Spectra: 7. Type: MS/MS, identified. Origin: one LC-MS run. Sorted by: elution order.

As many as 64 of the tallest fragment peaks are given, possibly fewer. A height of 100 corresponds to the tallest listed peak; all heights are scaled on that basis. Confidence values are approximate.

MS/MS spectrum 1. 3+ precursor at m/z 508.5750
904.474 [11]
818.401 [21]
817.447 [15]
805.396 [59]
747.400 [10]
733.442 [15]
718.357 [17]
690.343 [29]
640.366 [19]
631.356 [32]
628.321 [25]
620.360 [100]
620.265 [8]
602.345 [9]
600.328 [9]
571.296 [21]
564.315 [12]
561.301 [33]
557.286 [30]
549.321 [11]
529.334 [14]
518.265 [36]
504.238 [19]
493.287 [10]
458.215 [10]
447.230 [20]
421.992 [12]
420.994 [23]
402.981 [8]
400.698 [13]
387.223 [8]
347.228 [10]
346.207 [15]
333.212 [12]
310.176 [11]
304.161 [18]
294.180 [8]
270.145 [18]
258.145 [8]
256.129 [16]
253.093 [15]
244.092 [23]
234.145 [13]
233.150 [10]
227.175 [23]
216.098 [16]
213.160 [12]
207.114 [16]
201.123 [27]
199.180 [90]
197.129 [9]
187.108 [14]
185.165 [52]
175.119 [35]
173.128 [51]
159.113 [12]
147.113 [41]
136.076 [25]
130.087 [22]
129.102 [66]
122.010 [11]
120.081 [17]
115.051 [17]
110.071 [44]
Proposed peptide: M[+15.9949]RPGVAC[+45.9877]SVSQAQK
Confidence in the match: 90%
Peak labels:
904.474 [11] = none
818.401 [21] = none
817.447 [15] = none
805.396 [59] = none
747.400 [10] = y(7)
733.442 [15] = none
718.357 [17] = none
690.343 [29] = none
640.366 [19] = none
631.356 [32] = none
628.321 [25] = b(6)
620.360 [100] = none
620.265 [8] = none
602.345 [9] = none
600.328 [9] = a(6)
571.296 [21] = none
564.315 [12] = none
561.301 [33] = y(5)
557.286 [30] = b(5)
549.321 [11] = none
529.334 [14] = none
518.265 [36] = none
504.238 [19] = none
493.287 [10] = b(5)-CH4SO
458.215 [10] = b(4)
447.230 [20] = none
421.992 [12] = none
420.994 [23] = none
402.981 [8] = none
400.698 [13] = none
387.223 [8] = none
347.228 [10] = none
346.207 [15] = y(3)
333.212 [12] = none
310.176 [11] = none
304.161 [18] = none
294.180 [8] = none
270.145 [18] = b(5)-H2O^2+
258.145 [8] = y(2)-NH3
256.129 [16] = none
253.093 [15] = none
244.092 [23] = none
234.145 [13] = none
233.150 [10] = none
227.175 [23] = none
216.098 [16] = none
213.160 [12] = none
207.114 [16] = none
201.123 [27] = none
199.180 [90] = none
197.129 [9] = none
187.108 [14] = none
185.165 [52] = none
175.119 [35] = none
173.128 [51] = none
159.113 [12] = none
147.113 [41] = y(1)
136.076 [25] = none
130.087 [22] = y(1)-NH3
129.102 [66] = y(1)-H2O
122.010 [11] = none
120.081 [17] = none
115.051 [17] = none
110.071 [44] = none

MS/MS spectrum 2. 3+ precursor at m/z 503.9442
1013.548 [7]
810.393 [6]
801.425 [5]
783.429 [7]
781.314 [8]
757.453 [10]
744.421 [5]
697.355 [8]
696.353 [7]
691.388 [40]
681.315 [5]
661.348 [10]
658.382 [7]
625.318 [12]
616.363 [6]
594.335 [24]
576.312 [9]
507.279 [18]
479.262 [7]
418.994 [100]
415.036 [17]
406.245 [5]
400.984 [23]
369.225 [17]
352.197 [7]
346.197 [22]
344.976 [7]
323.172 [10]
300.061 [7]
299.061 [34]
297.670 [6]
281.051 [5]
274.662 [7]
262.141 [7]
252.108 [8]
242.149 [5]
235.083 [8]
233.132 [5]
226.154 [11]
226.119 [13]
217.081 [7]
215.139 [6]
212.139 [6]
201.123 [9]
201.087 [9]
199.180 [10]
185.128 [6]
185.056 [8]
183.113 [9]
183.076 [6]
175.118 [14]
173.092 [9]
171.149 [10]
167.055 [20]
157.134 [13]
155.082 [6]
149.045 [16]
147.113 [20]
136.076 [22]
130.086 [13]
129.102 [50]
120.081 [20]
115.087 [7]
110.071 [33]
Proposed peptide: EAAPKPPQPPQPPR
Confidence in the match: 90%
Modified residues: none
Peak labels:
1013.548 [7] = b(10)
810.393 [6] = none
801.425 [5] = b(8)-H2O
783.429 [7] = none
781.314 [8] = none
757.453 [10] = none
744.421 [5] = none
697.355 [8] = none
696.353 [7] = none
691.388 [40] = b(7)
681.315 [5] = none
661.348 [10] = none
658.382 [7] = none
625.318 [12] = none
616.363 [6] = none
594.335 [24] = b(6)
576.312 [9] = b(6)-H2O
507.279 [18] = b(10)^2+
479.262 [7] = b(5)-H2O
418.994 [100] = none
415.036 [17] = none
406.245 [5] = none
400.984 [23] = none
369.225 [17] = y(3)
352.197 [7] = y(3)-NH3
346.197 [22] = b(7)^2+
344.976 [7] = none
323.172 [10] = int. PPQ
300.061 [7] = none
299.061 [34] = none
297.670 [6] = b(6)^2+
281.051 [5] = none
274.662 [7] = none
262.141 [7] = none
252.108 [8] = none
242.149 [5] = none
235.083 [8] = none
233.132 [5] = none
226.154 [11] = none
226.119 [13] = none
217.081 [7] = none
215.139 [6] = none
212.139 [6] = none
201.123 [9] = none
201.087 [9] = b(2)
199.180 [10] = none
185.128 [6] = none
185.056 [8] = none
183.113 [9] = none
183.076 [6] = b(2)-H2O
175.118 [14] = y(1)
173.092 [9] = a(2)
171.149 [10] = none
167.055 [20] = none
157.134 [13] = none
155.082 [6] = none
149.045 [16] = none
147.113 [20] = none
136.076 [22] = none
130.086 [13] = none
129.102 [50] = none
120.081 [20] = none
115.087 [7] = none
110.071 [33] = none

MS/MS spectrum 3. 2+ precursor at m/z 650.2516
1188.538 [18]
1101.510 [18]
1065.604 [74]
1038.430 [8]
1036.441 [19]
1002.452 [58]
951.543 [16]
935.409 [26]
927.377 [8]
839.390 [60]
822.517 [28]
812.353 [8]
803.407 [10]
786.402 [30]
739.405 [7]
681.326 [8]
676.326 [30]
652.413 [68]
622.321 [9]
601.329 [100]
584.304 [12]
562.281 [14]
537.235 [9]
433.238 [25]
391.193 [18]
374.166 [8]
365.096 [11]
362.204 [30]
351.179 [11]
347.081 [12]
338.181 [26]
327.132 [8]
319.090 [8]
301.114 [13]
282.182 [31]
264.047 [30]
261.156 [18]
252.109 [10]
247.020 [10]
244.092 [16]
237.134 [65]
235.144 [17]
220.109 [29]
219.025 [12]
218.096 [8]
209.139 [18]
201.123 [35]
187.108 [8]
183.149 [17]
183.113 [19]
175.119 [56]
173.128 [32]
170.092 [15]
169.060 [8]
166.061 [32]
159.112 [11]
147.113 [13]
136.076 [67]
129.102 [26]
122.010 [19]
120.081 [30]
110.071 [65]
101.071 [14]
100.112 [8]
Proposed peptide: C[+45.9877]NTC[+45.9877]GQPITDR
Confidence in the match: 90%
Peak labels:
1188.538 [18] = none
1101.510 [18] = none
1065.604 [74] = none
1038.430 [8] = none
1036.441 [19] = y(9)
1002.452 [58] = none
951.543 [16] = none
935.409 [26] = y(8)
927.377 [8] = none
839.390 [60] = none
822.517 [28] = none
812.353 [8] = none
803.407 [10] = none
786.402 [30] = y(7)
739.405 [7] = none
681.326 [8] = none
676.326 [30] = none
652.413 [68] = none
622.321 [9] = none
601.329 [100] = y(5)
584.304 [12] = y(5)-NH3
562.281 [14] = none
537.235 [9] = none
433.238 [25] = none
391.193 [18] = y(3)
374.166 [8] = y(3)-NH3
365.096 [11] = b(3)
362.204 [30] = none
351.179 [11] = none
347.081 [12] = b(3)-H2O
338.181 [26] = none
327.132 [8] = none
319.090 [8] = none
301.114 [13] = none
282.182 [31] = none
264.047 [30] = b(2)
261.156 [18] = none
252.109 [10] = none
247.020 [10] = b(2)-NH3
244.092 [16] = none
237.134 [65] = none
235.144 [17] = none
220.109 [29] = none
219.025 [12] = none
218.096 [8] = none
209.139 [18] = none
201.123 [35] = none
187.108 [8] = none
183.149 [17] = none
183.113 [19] = none
175.119 [56] = y(1)
173.128 [32] = none
170.092 [15] = none
169.060 [8] = none
166.061 [32] = none
159.112 [11] = none
147.113 [13] = none
136.076 [67] = none
129.102 [26] = none
122.010 [19] = a(1)
120.081 [30] = none
110.071 [65] = none
101.071 [14] = imm Q
100.112 [8] = none

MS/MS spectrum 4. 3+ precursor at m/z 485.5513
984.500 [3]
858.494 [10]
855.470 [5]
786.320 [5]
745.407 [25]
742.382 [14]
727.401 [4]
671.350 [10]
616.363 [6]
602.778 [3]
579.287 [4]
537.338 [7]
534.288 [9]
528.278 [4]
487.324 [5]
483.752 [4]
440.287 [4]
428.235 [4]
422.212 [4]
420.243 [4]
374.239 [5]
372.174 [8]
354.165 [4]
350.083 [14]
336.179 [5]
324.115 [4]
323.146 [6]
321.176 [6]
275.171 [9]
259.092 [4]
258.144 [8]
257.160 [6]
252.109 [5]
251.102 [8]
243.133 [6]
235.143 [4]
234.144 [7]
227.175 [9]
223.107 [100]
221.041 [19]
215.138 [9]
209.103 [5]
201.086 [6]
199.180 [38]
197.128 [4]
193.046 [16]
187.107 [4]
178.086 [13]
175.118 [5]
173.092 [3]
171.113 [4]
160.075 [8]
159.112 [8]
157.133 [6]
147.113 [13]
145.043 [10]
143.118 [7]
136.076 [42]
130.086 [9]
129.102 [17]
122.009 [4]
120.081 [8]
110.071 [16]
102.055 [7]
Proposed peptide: SYC[+45.9877]AEIAHNVSSK
Confidence in the match: 90%
Peak labels:
984.500 [3] = y(9)
858.494 [10] = none
855.470 [5] = y(8)
786.320 [5] = none
745.407 [25] = none
742.382 [14] = y(7)
727.401 [4] = none
671.350 [10] = y(6)
616.363 [6] = none
602.778 [3] = y(11)^2+
579.287 [4] = none
537.338 [7] = none
534.288 [9] = y(5)
528.278 [4] = y(10)^2+
487.324 [5] = none
483.752 [4] = y(9)-H2O^2+
440.287 [4] = none
428.235 [4] = y(8)^2+
422.212 [4] = int. AHNV
420.243 [4] = y(4)
374.239 [5] = none
372.174 [8] = none
354.165 [4] = none
350.083 [14] = int. C[+45.9877]AE
336.179 [5] = y(6)^2+
324.115 [4] = none
323.146 [6] = int. AHN
321.176 [6] = y(3)
275.171 [9] = none
259.092 [4] = none
258.144 [8] = none
257.160 [6] = none
252.109 [5] = int. HN
251.102 [8] = b(2)
243.133 [6] = int. EI
235.143 [4] = none
234.144 [7] = y(2)
227.175 [9] = none
223.107 [100] = a(2)
221.041 [19] = int. C[+45.9877]A
215.138 [9] = int. EI-CO
209.103 [5] = int. AH
201.086 [6] = int. AE
199.180 [38] = none
197.128 [4] = none
193.046 [16] = int. C[+45.9877]A-CO
187.107 [4] = int. VS
178.086 [13] = none
175.118 [5] = none
173.092 [3] = int. AE-CO
171.113 [4] = none
160.075 [8] = none
159.112 [8] = int. VS-CO
157.133 [6] = none
147.113 [13] = y(1)
145.043 [10] = none
143.118 [7] = none
136.076 [42] = imm Y
130.086 [9] = y(1)-NH3
129.102 [17] = y(1)-H2O
122.009 [4] = none
120.081 [8] = none
110.071 [16] = imm H
102.055 [7] = imm E

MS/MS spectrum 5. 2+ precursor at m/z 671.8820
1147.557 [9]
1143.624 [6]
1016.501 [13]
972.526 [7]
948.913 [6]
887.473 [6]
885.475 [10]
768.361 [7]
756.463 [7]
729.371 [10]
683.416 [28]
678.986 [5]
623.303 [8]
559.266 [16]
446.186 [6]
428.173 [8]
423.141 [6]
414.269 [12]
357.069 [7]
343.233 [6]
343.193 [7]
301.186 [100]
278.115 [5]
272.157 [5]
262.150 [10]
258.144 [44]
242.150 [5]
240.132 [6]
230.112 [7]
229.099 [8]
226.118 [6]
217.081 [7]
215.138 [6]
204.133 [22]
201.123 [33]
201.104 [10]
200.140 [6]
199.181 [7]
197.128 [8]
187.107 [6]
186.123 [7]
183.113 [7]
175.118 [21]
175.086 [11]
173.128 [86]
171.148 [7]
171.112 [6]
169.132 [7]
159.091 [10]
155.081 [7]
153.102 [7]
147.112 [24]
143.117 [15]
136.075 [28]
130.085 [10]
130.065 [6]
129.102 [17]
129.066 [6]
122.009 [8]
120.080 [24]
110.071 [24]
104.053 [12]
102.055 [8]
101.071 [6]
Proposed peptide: SLGLSETQIIPGK
Confidence in the match: 99%
Modified residues: none
Peak labels:
1147.557 [9] = none
1143.624 [6] = none
1016.501 [13] = none
972.526 [7] = y(9)
948.913 [6] = none
887.473 [6] = none
885.475 [10] = none
768.361 [7] = none
756.463 [7] = y(7)
729.371 [10] = none
683.416 [28] = none
678.986 [5] = none
623.303 [8] = none
559.266 [16] = none
446.186 [6] = int. SETQ
428.173 [8] = none
423.141 [6] = none
414.269 [12] = y(4)
357.069 [7] = none
343.233 [6] = none
343.193 [7] = int. TQI
301.186 [100] = y(3)
278.115 [5] = none
272.157 [5] = none
262.150 [10] = none
258.144 [44] = b(3)
242.150 [5] = int. QI
240.132 [6] = b(3)-H2O
230.112 [7] = int. TQ
229.099 [8] = none
226.118 [6] = none
217.081 [7] = int. SE
215.138 [6] = none
204.133 [22] = y(2)
201.123 [33] = b(2)
201.104 [10] = none
200.140 [6] = none
199.181 [7] = none
197.128 [8] = none
187.107 [6] = y(2)-NH3
186.123 [7] = y(2)-H2O
183.113 [7] = b(2)-H2O
175.118 [21] = none
175.086 [11] = none
173.128 [86] = a(2)
171.148 [7] = none
171.112 [6] = int. LG
169.132 [7] = none
159.091 [10] = none
155.081 [7] = int. PG
153.102 [7] = none
147.112 [24] = y(1)
143.117 [15] = int. LG-CO
136.075 [28] = none
130.085 [10] = y(1)-NH3
130.065 [6] = none
129.102 [17] = y(1)-H2O
129.066 [6] = none
122.009 [8] = none
120.080 [24] = none
110.071 [24] = none
104.053 [12] = none
102.055 [8] = imm E
101.071 [6] = imm Q

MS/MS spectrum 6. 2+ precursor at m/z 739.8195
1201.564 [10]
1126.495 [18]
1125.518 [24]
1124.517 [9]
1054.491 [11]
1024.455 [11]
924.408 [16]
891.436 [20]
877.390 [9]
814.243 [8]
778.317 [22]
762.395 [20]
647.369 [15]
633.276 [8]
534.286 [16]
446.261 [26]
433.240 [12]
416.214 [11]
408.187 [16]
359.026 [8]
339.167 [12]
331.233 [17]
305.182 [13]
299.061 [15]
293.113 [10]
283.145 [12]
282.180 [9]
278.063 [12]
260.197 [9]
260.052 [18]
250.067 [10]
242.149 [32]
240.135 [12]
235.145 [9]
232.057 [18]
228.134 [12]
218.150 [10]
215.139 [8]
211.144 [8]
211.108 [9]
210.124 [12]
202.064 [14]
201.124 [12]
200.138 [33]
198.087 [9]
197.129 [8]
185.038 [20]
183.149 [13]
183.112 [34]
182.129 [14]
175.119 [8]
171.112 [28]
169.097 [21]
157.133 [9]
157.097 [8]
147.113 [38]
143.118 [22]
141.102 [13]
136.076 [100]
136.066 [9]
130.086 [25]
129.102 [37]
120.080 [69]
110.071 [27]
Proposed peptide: QC[+45.9877]FYEDITQGTK
Confidence in the match: 90%
Peak labels:
1201.564 [10] = y(10)
1126.495 [18] = none
1125.518 [24] = none
1124.517 [9] = none
1054.491 [11] = y(9)
1024.455 [11] = none
924.408 [16] = none
891.436 [20] = y(8)
877.390 [9] = none
814.243 [8] = b(6)-H2O
778.317 [22] = none
762.395 [20] = y(7)
647.369 [15] = y(6)
633.276 [8] = none
534.286 [16] = y(5)
446.261 [26] = none
433.240 [12] = y(4)
416.214 [11] = y(4)-NH3
408.187 [16] = none
359.026 [8] = none
339.167 [12] = none
331.233 [17] = none
305.182 [13] = y(3)
299.061 [15] = none
293.113 [10] = none
283.145 [12] = none
282.180 [9] = none
278.063 [12] = b(2)
260.197 [9] = none
260.052 [18] = b(2)-H2O
250.067 [10] = a(2)
242.149 [32] = none
240.135 [12] = none
235.145 [9] = none
232.057 [18] = none
228.134 [12] = none
218.150 [10] = none
215.139 [8] = none
211.144 [8] = none
211.108 [9] = none
210.124 [12] = none
202.064 [14] = none
201.124 [12] = none
200.138 [33] = none
198.087 [9] = none
197.129 [8] = none
185.038 [20] = none
183.149 [13] = none
183.112 [34] = none
182.129 [14] = none
175.119 [8] = none
171.112 [28] = none
169.097 [21] = none
157.133 [9] = none
157.097 [8] = none
147.113 [38] = y(1)
143.118 [22] = none
141.102 [13] = none
136.076 [100] = imm Y
136.066 [9] = none
130.086 [25] = y(1)-NH3
129.102 [37] = y(1)-H2O
120.080 [69] = imm F
110.071 [27] = none
Apparently also in the isolation window: GLAITFVSDENDAK/2 at m/z 740.37, with b(2) 171.112, y(2) 218.150, b(3) 242.149, y(7) 778.317, y(8) 877.390, y(9) 1024.455

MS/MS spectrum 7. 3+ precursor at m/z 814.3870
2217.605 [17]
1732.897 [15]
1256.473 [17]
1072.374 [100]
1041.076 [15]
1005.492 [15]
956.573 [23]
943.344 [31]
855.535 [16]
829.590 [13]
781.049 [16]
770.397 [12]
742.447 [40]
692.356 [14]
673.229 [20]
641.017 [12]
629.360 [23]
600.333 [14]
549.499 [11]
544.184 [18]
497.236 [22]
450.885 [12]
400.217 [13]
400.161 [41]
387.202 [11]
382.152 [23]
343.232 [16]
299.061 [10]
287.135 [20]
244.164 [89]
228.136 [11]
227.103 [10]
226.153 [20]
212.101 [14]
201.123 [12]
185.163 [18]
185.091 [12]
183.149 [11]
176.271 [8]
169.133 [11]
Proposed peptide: DFHPSDEDEPSTQTILSQAVPK
Confidence in the match: 90%
Modified residues: none
Peak labels:
2217.605 [17] = none
1732.897 [15] = none
1256.473 [17] = b(11)
1072.374 [100] = b(9)
1041.076 [15] = none
1005.492 [15] = none
956.573 [23] = y(9)
943.344 [31] = b(8)
855.535 [16] = y(8)
829.590 [13] = none
781.049 [16] = none
770.397 [12] = none
742.447 [40] = y(7)
692.356 [14] = none
673.229 [20] = int. PSDEDE
641.017 [12] = none
629.360 [23] = y(6)
600.333 [14] = none
549.499 [11] = none
544.184 [18] = int. PSDED
497.236 [22] = none
450.885 [12] = none
400.217 [13] = int. LSQA
400.161 [41] = b(3)
387.202 [11] = none
382.152 [23] = b(3)-H2O
343.232 [16] = y(3)
299.061 [10] = none
287.135 [20] = int. SQA
244.164 [89] = y(2)
228.136 [11] = none
227.103 [10] = int. EP
226.153 [20] = y(2)-H2O
212.101 [14] = none
201.123 [12] = int. LS
185.163 [18] = none
185.091 [12] = int. PS
183.149 [11] = none
176.271 [8] = none
169.133 [11] = none

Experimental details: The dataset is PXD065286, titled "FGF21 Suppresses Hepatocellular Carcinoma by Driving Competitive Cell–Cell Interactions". Material from Canis lupus familiaris was analysed. The study asks how oncogenic hepatocytes trigger cell competition through FGF21, and whether S-nitrosylation of ASK1 drives this. This proteomics run maps S-nitrosylated cysteines on FLAG-tagged canine ASK1 from MDCK cells after tetracycline-induced Scrib knockdown. Conditions of this sample: strain: MDCK; material: cells; genotype: FLAG-tagged ASK1 stable expression with tetracycline-inducible Scrib shRNA; extract: biotin switch, anti-FLAG immunoprecipitation of ASK1, trypsin digest. Protease used: trypsin. Recorded on Q Exactive.